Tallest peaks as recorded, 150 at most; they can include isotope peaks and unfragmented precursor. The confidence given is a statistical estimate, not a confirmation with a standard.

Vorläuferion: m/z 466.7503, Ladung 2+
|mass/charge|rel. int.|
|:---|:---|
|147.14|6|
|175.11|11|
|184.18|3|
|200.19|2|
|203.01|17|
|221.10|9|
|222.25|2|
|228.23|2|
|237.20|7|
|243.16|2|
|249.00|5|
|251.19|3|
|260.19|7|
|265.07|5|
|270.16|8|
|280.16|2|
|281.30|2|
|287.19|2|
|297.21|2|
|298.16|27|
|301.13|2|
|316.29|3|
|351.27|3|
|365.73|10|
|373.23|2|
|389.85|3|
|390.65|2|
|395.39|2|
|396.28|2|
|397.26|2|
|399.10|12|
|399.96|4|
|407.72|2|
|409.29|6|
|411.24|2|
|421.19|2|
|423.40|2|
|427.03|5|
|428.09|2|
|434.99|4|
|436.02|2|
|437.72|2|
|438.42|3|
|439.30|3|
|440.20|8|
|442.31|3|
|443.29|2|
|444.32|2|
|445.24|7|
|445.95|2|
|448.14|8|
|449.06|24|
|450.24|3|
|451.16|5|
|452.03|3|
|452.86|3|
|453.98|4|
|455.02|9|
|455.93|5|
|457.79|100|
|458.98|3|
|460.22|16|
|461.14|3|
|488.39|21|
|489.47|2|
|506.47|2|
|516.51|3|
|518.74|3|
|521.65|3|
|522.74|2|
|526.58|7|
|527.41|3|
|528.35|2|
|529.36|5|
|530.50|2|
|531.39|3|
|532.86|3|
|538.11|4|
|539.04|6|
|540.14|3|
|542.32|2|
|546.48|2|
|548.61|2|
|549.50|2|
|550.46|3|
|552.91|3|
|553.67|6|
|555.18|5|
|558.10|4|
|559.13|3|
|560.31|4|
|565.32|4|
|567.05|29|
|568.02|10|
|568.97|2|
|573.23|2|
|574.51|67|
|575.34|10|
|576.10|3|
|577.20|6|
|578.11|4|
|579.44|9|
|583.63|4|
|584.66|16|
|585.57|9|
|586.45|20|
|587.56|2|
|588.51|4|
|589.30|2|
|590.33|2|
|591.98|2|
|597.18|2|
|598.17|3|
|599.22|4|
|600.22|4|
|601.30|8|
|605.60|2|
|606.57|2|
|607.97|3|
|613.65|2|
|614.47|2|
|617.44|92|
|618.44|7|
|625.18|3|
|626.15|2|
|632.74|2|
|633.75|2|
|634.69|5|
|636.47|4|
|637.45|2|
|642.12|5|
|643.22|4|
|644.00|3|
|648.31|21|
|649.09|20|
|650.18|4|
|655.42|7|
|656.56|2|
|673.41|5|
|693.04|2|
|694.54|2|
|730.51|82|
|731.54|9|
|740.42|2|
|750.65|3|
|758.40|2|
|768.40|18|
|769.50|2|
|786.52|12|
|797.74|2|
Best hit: DSLEDLLK (secure, 99%)
PTMs: none
Elemental formula: C40H69N9O16
Explained intensity: 41%
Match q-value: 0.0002
Measured neutral mass: 931.486 Da
Peak identities: 147.14 y1 +K, 260.19 y2 +L, 488.39 y4 +DL, 617.44 y5 +E, 730.51 y6 +L, 365.73 y6++, 203.01 b2 +DS, 316.29 b3 +L, 445.24 b4 +E, 560.31 b5 +D, 673.41 b6 +L, 786.52 b7 +L, 298.16 b3-H2O, 542.32 b5-H2O, 768.40 b7-H2O, 175.11 a2, 457.79 precursor-H2O++, 489.47 y4 iso1, 618.44 y5 iso1, 731.54 y6 iso1, 769.50 b7-H2O iso1

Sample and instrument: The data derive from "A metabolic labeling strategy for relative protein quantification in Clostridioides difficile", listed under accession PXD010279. Sample source (organism): Clostridioides difficile 630. Recorded for this sample: strain: 630Δerm; material: cells; extract: cytosolic protein fraction; medium: brain heart infusion (BHI) complex medium; time: late exponential phase; internal standard: 15N-labelled cells grown on 15N-CDCM. Proteolysis: trypsin. Acquired on LTQ Orbitrap Velos with CID. Fragment masses are of low resolution, good to about 0.5 m/z.